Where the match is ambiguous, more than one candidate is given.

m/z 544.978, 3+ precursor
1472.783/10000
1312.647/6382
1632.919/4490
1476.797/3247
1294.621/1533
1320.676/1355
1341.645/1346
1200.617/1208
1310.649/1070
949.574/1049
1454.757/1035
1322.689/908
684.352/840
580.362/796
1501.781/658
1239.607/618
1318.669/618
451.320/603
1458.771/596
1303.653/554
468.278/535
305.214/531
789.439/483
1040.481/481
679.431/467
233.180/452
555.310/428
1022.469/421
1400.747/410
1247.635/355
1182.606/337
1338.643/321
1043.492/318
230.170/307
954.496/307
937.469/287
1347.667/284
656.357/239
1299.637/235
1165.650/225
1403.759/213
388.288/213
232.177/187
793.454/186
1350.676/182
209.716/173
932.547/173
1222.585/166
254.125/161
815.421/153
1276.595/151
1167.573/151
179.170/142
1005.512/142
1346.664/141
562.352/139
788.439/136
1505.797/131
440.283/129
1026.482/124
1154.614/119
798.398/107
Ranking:
* [+304.2071]-YSENRVEK[+304.2071] [0.90]
Modifications: a TMTpro tag on the N-terminus and a TMTpro tag on K8 | Elemental formula: C59[13C]14H119N15[15N]4O22 | Calculated monoisotopic mass: 1631.9128 Da | Explained intensity: 24% | Bonds covered: 7 of 7 | Species: Python bivittatus | Observed mass: 1631.912 Da
Ions assigned:
| m/z | ion |
|---|---|
| 1632.919 | prec |
| 949.574 | y5 |
| 684.352 | b3 |
| 580.362 | y2 |
| 451.320 | y1 |
| 468.278 | b1 |
| 305.214 | whole tag |
| 679.431 | y3 |
| 555.310 | b2 |
| 1182.606 | b7 |
| 954.496 | b5 |
| 937.469 | b5-NH3 |
| 656.357 | a3 |
| 1165.650 | y7 |
| 932.547 | y5-NH3 |
| 562.352 | y2-H2O |
| 440.283 | a1 |
| 1154.614 | a7 |
| 798.398 | b4 |

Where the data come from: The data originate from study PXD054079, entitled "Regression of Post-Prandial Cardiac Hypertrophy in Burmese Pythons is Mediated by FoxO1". The material is from Python bivittatus. The sample: material: heart ventricle tissue; mixed: pooled feeding timepoints (TMT multiplex). Digestion protease: trypsin. The data come from Q Exactive HF-X. The peak lists were processed by MaxQuant, which moves fragments of known charge to their 1+ m/z.